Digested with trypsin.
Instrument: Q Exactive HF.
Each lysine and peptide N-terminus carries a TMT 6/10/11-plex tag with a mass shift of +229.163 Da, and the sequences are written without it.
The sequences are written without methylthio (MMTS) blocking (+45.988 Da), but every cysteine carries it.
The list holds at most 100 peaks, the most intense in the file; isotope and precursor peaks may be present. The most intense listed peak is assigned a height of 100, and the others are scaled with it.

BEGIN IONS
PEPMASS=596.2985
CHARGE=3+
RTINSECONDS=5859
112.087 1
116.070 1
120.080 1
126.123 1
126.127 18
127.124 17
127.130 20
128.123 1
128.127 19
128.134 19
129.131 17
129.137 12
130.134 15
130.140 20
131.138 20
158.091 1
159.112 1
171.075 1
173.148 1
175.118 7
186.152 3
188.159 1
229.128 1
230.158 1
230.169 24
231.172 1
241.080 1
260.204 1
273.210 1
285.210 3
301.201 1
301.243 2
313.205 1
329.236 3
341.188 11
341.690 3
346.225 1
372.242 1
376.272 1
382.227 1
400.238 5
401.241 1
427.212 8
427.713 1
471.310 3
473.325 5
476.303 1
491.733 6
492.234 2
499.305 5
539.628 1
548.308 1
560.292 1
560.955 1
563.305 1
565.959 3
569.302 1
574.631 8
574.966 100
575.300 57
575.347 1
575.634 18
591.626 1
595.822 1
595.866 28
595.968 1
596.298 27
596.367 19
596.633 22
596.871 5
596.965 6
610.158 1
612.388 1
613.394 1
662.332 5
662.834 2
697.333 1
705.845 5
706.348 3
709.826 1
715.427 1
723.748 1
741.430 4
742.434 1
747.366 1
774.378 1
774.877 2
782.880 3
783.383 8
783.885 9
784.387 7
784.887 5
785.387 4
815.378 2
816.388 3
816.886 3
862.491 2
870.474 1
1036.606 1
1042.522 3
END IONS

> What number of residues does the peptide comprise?
It has 11 residues.

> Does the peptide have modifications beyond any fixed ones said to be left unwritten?
Yes, it is modified: oxidation on M1.

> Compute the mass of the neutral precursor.
Subtract 1.00728 from the m/z and multiply the result by 3: 1785.874 Da.

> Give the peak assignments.
175.118 -> y1+ +R, 341.188 -> y3++ +CK, 427.212 -> y5++ +GD, 491.733 -> y6++ +E, 662.332 -> y9++ +VIE, 705.845 -> y10++ +S, 563.305 -> b3+ +M(+15.99)SV, 158.091 -> y1-NH3+, 697.333 -> y10-NH3++, 400.238 -> b2-CH4SO+, 499.305 -> b3-CH4SO+, 612.388 -> b4-CH4SO+, 741.430 -> b5-CH4SO+, 870.474 -> b6-CH4SO+, 1042.522 -> b8-CH4SO+, 574.966 -> prec-CH4SO+++, 596.298 -> prec+++, 112.087 -> imm. R-NH3, 230.169 -> intact tag, 126.123 -> tag reporter, 126.127 -> tag reporter, 127.124 -> tag reporter, 127.130 -> tag reporter, 128.123 -> tag reporter, 128.127 -> tag reporter, 128.134 -> tag reporter, 129.131 -> tag reporter, 129.137 -> tag reporter, 130.134 -> tag reporter, 130.140 -> tag reporter, 131.138 -> tag reporter, 231.172 -> intact tag 13C, 341.690 -> y3++ 13C, 401.241 -> b2-CH4SO+ 13C, 427.713 -> y5++ 13C, 492.234 -> y6++ 13C, 575.300 -> prec-CH4SO+++ 13C, 575.634 -> prec-CH4SO+++ 13C2, 596.633 -> prec+++ 13C, 596.965 -> prec+++ 13C2, 662.834 -> y9++ 13C, 706.348 -> y10++ 13C, 742.434 -> b5-CH4SO+ 13C

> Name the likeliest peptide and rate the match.
M(+15.99)SVIEEGDCKR (confident, 99%)

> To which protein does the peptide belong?
Glycogen phosphorylase, brain form (Pygb, Q8CI94, Mus musculus), residues 429 to 439; number of other genes with the same peptide: 1.

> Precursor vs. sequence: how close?
The calculated m/z equals 596.3016; accordingly, the error equals -5.2 ppm.

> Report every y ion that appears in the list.
y1, y3, y5, y6, y9 and y10.

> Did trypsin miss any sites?
Total missed: 1 (after K10).